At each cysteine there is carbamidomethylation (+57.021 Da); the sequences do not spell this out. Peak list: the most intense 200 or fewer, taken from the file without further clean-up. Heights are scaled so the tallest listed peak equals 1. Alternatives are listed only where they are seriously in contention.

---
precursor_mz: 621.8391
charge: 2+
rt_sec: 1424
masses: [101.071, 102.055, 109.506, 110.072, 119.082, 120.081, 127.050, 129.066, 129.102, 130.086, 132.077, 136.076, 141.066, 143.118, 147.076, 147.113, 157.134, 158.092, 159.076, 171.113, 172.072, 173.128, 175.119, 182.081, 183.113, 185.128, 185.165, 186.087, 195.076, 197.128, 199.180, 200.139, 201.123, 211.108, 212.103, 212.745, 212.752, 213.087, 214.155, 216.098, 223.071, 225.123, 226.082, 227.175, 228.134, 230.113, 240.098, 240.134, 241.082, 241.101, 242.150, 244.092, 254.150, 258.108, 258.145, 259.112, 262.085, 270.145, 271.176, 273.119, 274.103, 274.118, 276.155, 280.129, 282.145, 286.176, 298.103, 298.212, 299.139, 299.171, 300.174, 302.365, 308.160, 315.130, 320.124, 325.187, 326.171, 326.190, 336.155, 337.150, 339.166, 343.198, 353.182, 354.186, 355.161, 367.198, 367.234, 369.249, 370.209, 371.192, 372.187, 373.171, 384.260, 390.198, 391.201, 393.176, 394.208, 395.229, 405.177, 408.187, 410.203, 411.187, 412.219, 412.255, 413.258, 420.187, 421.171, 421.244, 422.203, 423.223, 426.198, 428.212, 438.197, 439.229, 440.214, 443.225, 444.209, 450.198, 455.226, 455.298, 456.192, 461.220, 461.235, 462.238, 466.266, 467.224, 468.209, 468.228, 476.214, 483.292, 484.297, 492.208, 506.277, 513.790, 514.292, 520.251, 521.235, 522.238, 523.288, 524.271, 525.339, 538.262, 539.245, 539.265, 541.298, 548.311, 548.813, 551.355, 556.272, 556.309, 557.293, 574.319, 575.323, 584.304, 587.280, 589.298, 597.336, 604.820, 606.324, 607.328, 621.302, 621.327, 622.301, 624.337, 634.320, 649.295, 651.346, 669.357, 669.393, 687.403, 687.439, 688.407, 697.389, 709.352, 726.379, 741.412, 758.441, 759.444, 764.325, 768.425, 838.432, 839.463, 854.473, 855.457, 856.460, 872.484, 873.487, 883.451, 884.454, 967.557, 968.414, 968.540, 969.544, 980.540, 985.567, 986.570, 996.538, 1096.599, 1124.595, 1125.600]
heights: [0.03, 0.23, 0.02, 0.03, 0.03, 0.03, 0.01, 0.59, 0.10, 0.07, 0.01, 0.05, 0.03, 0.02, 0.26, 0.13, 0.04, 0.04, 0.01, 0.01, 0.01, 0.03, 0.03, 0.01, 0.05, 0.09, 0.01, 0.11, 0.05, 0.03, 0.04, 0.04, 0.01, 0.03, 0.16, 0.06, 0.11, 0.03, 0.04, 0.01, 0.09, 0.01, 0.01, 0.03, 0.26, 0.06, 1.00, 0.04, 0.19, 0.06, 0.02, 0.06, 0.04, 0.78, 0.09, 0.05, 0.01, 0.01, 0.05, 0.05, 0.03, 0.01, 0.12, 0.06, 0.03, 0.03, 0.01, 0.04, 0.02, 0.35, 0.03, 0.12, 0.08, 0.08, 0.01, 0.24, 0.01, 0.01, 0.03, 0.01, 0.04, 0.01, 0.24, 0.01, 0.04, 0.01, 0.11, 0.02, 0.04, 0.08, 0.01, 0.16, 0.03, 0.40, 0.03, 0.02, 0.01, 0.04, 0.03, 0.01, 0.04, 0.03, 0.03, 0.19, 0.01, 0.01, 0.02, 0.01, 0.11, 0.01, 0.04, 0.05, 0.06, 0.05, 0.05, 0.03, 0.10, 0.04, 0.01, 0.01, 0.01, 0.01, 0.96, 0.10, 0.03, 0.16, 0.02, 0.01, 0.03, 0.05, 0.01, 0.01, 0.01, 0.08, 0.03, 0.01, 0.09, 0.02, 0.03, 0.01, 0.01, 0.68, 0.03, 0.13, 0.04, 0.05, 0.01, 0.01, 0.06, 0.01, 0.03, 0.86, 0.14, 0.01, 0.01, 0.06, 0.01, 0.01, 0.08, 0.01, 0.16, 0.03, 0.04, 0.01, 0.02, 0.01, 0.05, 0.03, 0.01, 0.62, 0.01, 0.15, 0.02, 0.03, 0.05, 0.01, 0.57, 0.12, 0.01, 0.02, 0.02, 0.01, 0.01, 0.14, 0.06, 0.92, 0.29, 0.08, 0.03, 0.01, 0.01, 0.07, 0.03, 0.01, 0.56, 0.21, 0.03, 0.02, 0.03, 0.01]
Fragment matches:
147.113: y1
276.155: y2
390.198: y3
461.235: y4
574.319: y5
687.403: y6
758.441: y7
872.484: y8
985.567: y9
258.108: b2
371.192: b3
556.272: b5
669.357: b6
129.102: y1-H2O
130.086: y1-NH3
258.145: y2-H2O
372.187: y3-H2O
373.171: y3-NH3
443.225: y4-H2O
444.209: y4-NH3
556.309: y5-H2O
557.293: y5-NH3
669.393: y6-H2O
741.412: y7-NH3
854.473: y8-H2O
855.457: y8-NH3
967.557: y9-H2O
968.540: y9-NH3
1096.599: y10-NH3
548.311: y10-H2O++
240.098: b2-H2O
241.082: b2-NH3
353.182: b3-H2O
467.224: b4-H2O
468.209: b4-NH3
538.262: b5-H2O
539.245: b5-NH3
651.346: b6-H2O
102.055: a1
230.113: a2
343.198: a3
157.134: AL-CO internal
158.092: NA-CO internal
185.128: AL internal
186.087: NA internal
199.180: LI-CO internal
200.139: IN-CO internal
214.155: QI-CO internal
216.098: NE-CO internal
226.082: NE-H2O internal
227.175: LI internal
228.134: IN internal
242.150: QI internal
244.092: NE internal
298.212: ALI internal
299.171: INA internal
315.130: ANE internal
369.249: ALIA internal
412.255: INAL internal
428.212: IANE internal
101.071: imm(Q)
241.101: b2-H2O isotope
259.112: b2 isotope
300.174: INA internal isotope
354.186: b3-H2O isotope
391.201: y3 isotope
413.258: INAL internal isotope
462.238: y4 isotope
468.228: b4-H2O isotope
539.265: b5-H2O isotope
548.813: y10-H2O++ isotope
575.323: y5 isotope
688.407: y6 isotope
759.444: y7 isotope
856.460: y8-NH3 isotope
873.487: y8 isotope
969.544: y9-NH3 isotope
986.570: y9 isotope
Proposed peptide: EQINALIANEK
Match confidence: confident
Modifications: none
Backbone bonds with an ion: 9 of 10
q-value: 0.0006

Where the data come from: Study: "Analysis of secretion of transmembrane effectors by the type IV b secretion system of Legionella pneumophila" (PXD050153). This sample is of Legionella pneumophila origin. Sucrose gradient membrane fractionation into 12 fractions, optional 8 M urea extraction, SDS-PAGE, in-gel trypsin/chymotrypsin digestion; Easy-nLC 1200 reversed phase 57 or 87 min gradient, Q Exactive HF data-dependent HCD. The proteins underwent trypsin digestion. Fragmentation = HCD.